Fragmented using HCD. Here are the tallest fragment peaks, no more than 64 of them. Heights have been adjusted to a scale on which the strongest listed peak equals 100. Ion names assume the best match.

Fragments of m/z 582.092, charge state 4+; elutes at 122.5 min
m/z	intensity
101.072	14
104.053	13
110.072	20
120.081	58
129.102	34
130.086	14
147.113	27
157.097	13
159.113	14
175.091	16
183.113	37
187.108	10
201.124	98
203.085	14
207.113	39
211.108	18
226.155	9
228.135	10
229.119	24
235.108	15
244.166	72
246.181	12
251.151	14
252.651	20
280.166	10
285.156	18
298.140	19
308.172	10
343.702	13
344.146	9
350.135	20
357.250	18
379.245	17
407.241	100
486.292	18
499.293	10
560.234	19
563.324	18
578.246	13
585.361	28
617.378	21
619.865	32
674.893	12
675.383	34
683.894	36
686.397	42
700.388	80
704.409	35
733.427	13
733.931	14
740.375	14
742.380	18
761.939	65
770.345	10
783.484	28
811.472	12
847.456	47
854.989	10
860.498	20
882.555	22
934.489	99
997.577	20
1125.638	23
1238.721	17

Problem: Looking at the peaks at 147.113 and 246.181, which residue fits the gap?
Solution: The step is 99.068; valine (V) has residue mass 99.068 and matches it.

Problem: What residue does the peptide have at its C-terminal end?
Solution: It is lysine (K).

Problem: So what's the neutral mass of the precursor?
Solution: 2324.339 Da. Working: subtract the proton mass 1.00728 from the m/z, then multiply by 4.

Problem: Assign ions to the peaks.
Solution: 147.113 [y1], 246.181 [y2], 783.484 [y7], 882.555 [y8], 997.577 [y9], 499.293 [y9(2+)], 1125.638 [y10], 563.324 [y10(2+)], 1238.721 [y11], 619.865 [y11(2+)], 683.894 [y12(2+)], 733.427 [y13(2+)], 761.939 [y14(2+)], 811.472 [y15(2+)], 854.989 [y16(2+)], 251.151 [b2], 308.172 [b3], 407.241 [b4], 252.651 [b5(2+)], 617.378 [b6], 704.409 [b7], 860.498 [b9], 129.102 [y1-H2O], 130.086 [y1-NH3], 674.893 [y12-H2O(2+)], 675.383 [y12-NH3(2+)], 686.397 [b7-H2O], 343.702 [b7-H2O(2+)], 379.245 [a4], 157.097 [int GV], 159.113 [int SV-CO], 183.113 [int LS-H2O], 187.108 [int SV], 201.124 [int LS], 228.135 [int VQ], 285.156 [int GVQ], 101.072 [imm. Q], 110.072 [imm. H], 733.931 [y13(2+) M+1]

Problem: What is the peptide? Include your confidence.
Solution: HLGVPLSVGVQLQDVPRGQVVK [confident, 99%]

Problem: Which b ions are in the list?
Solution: b2, b3, b4, b5, b6, b7 and b9.

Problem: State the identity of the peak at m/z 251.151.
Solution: For m/z 251.151, the assignment is b2: the first 2 residues (HL), charge 1+.

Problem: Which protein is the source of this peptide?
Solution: Complement C4-A (C4A, P0C0L4), residues 32 to 53 (other genes whose proteins hold it: 1).

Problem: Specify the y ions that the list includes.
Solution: y1, y2, y7, y8, y9, y10, y11, y12, y13, y14, y15 and y16.